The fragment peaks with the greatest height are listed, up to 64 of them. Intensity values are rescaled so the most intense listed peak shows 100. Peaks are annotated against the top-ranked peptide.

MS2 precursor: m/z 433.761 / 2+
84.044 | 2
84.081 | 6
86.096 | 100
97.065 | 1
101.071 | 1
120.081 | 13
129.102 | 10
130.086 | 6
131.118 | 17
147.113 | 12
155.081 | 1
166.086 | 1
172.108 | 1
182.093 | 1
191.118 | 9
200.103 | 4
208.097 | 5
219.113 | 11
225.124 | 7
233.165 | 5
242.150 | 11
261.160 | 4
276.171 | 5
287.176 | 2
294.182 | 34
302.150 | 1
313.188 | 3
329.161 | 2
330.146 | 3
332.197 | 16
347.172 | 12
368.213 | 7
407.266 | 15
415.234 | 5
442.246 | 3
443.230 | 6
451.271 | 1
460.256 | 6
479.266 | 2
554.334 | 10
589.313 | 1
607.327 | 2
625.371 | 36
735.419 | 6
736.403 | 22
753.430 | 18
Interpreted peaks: 84.044: imm Q-NH3, 84.081: imm K-NH3, 86.096: imm L/I, 101.071: imm Q, 120.081: imm F, 129.102: y1-H2O, 130.086: y1-NH3, 147.113: y1, 172.108: internal QA-CO, 191.118: internal AF-CO, 200.103: internal QA, 219.113: internal AF, 225.124: b2-NH3, 233.165: internal FL-CO, 242.150: b2, 261.160: internal FL, 276.171: y2-H2O, 294.182: y2, 313.188: b3, 332.197: internal AFL, 347.172: internal QAF, 407.266: y3, 442.246: b4-H2O, 443.230: b4-NH3, 460.256: b4, 479.266: internal AFLF, 554.334: y4, 625.371: y5, 736.403: y6-NH3, 753.430: y6
Leading candidate: IQAFLFK 99%
Monoisotopic mass: 865.5062 Da
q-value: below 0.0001
Protein match: Protein RETICULATA-RELATED 1, chloroplastic (KIW84_056920, A0A9D5ALS9)
Residues: 341-347
Organism: Pisum sativum
Residues whose order the peaks leave open: none

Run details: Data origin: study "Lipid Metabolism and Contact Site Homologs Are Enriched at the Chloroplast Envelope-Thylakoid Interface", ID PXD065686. This sample is of Lathyrus oleraceus origin. Sample details: material: chloroplast membrane fraction; extract: sucrose gradient membrane fraction, in-gel tryptic digest. The digestion used trypsin. The peptides were measured on Orbitrap Eclipse.